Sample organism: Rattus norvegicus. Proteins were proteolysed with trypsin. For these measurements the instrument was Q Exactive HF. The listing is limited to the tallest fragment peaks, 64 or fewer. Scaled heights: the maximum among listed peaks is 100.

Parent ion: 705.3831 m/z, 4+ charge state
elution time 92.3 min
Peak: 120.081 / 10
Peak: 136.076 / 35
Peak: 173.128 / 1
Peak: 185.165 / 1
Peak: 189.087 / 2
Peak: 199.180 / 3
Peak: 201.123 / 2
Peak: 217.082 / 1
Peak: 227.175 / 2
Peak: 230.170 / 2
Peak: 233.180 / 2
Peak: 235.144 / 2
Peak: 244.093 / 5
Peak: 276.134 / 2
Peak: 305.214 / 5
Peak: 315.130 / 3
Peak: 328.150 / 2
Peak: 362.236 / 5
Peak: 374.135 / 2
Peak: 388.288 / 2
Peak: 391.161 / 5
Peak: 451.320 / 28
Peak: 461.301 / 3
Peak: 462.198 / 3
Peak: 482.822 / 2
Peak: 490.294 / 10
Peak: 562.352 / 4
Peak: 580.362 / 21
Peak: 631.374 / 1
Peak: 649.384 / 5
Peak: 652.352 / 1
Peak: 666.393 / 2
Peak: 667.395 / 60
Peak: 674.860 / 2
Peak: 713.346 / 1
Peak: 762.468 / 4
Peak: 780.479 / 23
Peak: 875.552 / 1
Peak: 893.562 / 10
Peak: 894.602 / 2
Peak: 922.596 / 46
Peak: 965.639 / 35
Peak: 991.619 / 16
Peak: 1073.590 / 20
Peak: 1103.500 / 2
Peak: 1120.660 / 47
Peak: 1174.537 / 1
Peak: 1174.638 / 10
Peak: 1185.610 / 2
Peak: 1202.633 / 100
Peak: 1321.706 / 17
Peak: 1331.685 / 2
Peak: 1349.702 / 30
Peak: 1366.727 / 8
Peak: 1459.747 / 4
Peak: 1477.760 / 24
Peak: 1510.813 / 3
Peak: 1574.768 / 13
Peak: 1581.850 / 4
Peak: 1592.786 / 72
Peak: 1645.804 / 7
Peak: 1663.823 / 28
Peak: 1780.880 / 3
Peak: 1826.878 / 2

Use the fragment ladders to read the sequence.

The precursor at m/z 705.3831, charge 4+, has a neutral mass of 2817.503 Da.

y ions read from the C-terminal end; the starting point is water plus a proton (19.018):
y1 451.320: +432.302 = K(+304.21)
y2 580.362: +129.042 = E
y3 667.395: +87.033 = S
y4 780.479: +113.084 = L/I
y5 893.562: +113.083 = L/I
Mass difference, last y ion to MH+: 1924.95 = a stretch that the mass alone does not identify

b ions read from the N-terminal end; the starting point is a proton (1.007):
b1 362.236: +361.229 = G with the terminal +304.21
b2 490.294: +128.058 = Q
b3 922.596: +432.302 = K(+304.21)
b4 1073.590: +150.994 = C(+47.98)
b5 1202.633: +129.043 = E
b6 1349.702: +147.069 = F
b7 1477.760: +128.058 = Q
b8 1592.786: +115.026 = D
b9 1663.823: +71.037 = A
b10 1826.878: +163.055 = Y

Given the precursor mass, the b ion at 1826.878 and the y ion at 893.562 break bonds that are 99.08 apart: V

So the match is [TMTpro]-GQK[TMTpro]C[Trioxidation]EFQDAYVLLSEK[TMTpro], and its mass works out to 2817.504 Da. Telling L from I takes more than these masses.

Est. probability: 90%
Fragment annotation: 451.32: y1, 580.36: y2, 667.40: y3, 780.48: y4, 893.56: y5, 362.24: b1, 490.29: b2, 922.60: b3, 1073.59: b4, 1202.63: b5, 1349.70: b6, 1477.76: b7, 1592.79: b8, 1663.82: b9, 1826.88: b10, 562.35: y2-H2O, 649.38: y3-H2O, 762.47: y4-H2O, 875.55: y5-H2O, 1185.61: b5-NH3, 1331.69: b6-H2O, 1459.75: b7-H2O, 1574.77: b8-H2O, 1645.80: b9-H2O, 894.60: a3, 1174.64: a5, 1321.71: a6, 173.13: internal-LS-CO, 189.09: internal-SE-CO, 199.18: internal-LL-CO, 201.12: internal-LS, 217.08: internal-SE, 227.18: internal-LL, 244.09: internal-QD, 276.13: internal-FQ, 315.13: internal-QDA, 391.16: internal-FQD, 462.20: internal-FQDA, 713.35: internal-K[TMTpro]C[Trioxidation]E, 120.08: immonium F, 136.08: immonium Y, 305.21: intact tag